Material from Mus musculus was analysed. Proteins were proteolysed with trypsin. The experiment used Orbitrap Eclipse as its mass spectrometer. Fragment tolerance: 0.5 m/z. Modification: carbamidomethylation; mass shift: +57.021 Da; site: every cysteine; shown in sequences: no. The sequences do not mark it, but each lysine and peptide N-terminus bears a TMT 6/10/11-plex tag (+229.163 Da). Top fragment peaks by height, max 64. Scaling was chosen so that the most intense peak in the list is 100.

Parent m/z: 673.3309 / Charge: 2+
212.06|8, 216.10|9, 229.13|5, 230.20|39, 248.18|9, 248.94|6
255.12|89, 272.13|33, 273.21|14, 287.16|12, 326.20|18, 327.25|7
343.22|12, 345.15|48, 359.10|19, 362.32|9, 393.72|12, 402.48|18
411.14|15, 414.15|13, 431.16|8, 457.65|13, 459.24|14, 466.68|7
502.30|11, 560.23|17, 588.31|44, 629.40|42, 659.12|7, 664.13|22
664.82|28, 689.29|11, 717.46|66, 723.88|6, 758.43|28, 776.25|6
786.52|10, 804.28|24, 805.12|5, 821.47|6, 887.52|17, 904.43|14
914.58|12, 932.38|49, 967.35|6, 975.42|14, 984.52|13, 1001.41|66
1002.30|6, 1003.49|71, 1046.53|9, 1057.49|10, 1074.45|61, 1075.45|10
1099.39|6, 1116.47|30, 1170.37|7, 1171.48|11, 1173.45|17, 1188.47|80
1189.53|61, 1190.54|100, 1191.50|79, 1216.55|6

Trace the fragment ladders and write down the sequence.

The precursor ion (m/z 673.3309, charge 2+) has a neutral mass of 1344.647 Da.

The y series goes from the C-terminus, and its starting value is water plus a proton (19.018):
y2 272.13: +253.11 = tentatively P + R, order unknown
y3 343.22: +71.09 = A
y4 414.15: +70.93 = A
y6 629.40: +215.25 = tentatively N + T, or Q + S, order unknown
y7 758.43: +129.03 = E
y8 887.52: +129.09 = E
y9 1001.41: +113.89 = N
MH+ exceeds the last y ion by 344.24, corresponding to D with the terminal +229.16

We read the b series from the N-terminus, starting from a proton (1.007):
b1 345.15: +344.14 = D with the terminal +229.16
b2 459.24: +114.09 = N
b3 588.31: +129.07 = E
b4 717.46: +129.15 = E
b5 804.28: +86.82 = S
b6 932.38: +128.10 = Q
b7 1003.49: +71.11 = A
b8 1074.45: +70.96 = A
b9 1171.48: +97.03 = P
From the last b ion up to MH+ less water: 156.16 = R

The peptide comes out as DNEESQAAPR, calculated mass 1344.647 Da.

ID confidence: high
Fragment annotation: 255.12 y2-NH3 | 272.13 y2 | 326.20 y3-NH3 | 343.22 y3 | 345.15 b1 | 414.15 y4 | 431.16 a2 | 459.24 b2 | 560.23 a3 | 588.31 b3 | 629.40 y6 | 664.13 p-H2O++ | 689.29 a4 | 717.46 b4 | 758.43 y7 | 804.28 b5 | 805.12 b5 isotope | 887.52 y8 | 904.43 a6 | 932.38 b6 | 975.42 a7 | 984.52 y9-NH3 | 1001.41 y9 | 1002.30 y9 isotope | 1003.49 b7 | 1046.53 a8 | 1057.49 b8-NH3 | 1074.45 b8 | 1075.45 b8 isotope | 1171.48 b9